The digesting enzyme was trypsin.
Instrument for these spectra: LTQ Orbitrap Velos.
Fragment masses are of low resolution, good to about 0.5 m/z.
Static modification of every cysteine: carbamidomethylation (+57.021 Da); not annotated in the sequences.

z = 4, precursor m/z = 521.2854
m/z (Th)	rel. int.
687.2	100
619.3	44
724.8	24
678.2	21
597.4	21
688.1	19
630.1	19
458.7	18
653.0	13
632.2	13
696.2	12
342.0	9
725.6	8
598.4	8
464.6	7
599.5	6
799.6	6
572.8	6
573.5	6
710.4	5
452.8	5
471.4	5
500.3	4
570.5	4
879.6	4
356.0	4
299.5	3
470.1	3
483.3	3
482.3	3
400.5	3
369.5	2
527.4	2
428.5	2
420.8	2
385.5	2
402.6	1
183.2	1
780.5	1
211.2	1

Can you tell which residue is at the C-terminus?
Lysine, symbol K.

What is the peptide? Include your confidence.
1) RVEDPINNGQAHIHVVGVK - 99%

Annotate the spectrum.
| m/z | ion |
|---|---|
| 356.0 | b6^2+ |
| 458.7 | y13^3+ |
| 500.3 | b4 |
| 597.4 | b5 |
| 598.4 | b5 isotope |
| 630.1 | y12^2+ |
| 687.2 | y13^2+ |
| 710.4 | b6 |